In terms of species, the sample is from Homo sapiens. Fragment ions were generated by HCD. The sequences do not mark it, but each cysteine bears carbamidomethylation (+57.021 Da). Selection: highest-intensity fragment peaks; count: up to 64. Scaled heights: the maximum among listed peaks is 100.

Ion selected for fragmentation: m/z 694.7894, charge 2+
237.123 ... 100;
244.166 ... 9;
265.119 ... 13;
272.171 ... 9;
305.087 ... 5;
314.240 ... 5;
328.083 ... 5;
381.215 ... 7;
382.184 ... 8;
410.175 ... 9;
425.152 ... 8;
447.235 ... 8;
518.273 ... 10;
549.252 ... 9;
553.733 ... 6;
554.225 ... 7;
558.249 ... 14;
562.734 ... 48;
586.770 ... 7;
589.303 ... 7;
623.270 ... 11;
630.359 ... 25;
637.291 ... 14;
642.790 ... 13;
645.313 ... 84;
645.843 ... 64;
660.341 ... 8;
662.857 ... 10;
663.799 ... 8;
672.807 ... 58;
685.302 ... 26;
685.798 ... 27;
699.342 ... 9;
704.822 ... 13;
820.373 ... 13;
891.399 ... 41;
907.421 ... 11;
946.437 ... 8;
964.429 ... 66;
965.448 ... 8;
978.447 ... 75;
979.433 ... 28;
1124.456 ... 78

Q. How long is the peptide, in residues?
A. Peptide length = 12 residues.

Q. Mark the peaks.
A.
381.215	y3
518.273	y4
589.303	y5
660.341	y6
820.373	y7
907.421	y8
964.429	y9
1124.456	y10
562.734	y10^2
265.119	b2
425.152	b3
946.437	y9-H2O
553.733	y10-H2O^2
554.225	y10-NH3^2
237.123	a2
685.798	precursor-H2O^2

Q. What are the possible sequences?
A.
1. TYCGSCAAHAYK (99%)